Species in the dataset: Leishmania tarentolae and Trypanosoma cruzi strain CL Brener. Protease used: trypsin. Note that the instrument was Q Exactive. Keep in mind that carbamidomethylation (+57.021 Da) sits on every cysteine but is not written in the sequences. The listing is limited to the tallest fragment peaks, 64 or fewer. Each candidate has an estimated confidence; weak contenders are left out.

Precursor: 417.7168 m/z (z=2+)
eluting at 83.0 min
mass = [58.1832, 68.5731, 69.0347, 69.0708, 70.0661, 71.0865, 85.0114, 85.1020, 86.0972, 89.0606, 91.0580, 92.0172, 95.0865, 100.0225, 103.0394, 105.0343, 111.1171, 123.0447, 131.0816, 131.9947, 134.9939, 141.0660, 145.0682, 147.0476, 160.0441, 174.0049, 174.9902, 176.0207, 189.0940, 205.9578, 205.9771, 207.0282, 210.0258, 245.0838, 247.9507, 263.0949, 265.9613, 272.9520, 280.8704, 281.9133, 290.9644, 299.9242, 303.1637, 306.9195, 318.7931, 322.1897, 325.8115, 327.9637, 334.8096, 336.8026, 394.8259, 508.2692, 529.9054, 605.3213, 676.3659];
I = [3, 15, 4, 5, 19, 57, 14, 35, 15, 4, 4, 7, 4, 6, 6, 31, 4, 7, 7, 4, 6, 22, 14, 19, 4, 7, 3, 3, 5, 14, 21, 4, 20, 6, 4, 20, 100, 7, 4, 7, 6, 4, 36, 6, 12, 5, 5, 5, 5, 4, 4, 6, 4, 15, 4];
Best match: GTAPWFR - 0.95
Modified residues: none
Calculated mass: 833.4184 Da
Matched intensity: 17%
What each peak is:
- 322.1897: y2
- 508.2692: y3
- 605.3213: y4
- 303.1637: y4++
- 676.3659: y5
- 141.0660: b2-H2O
- 131.0816: a2
- 70.0661: imm(P)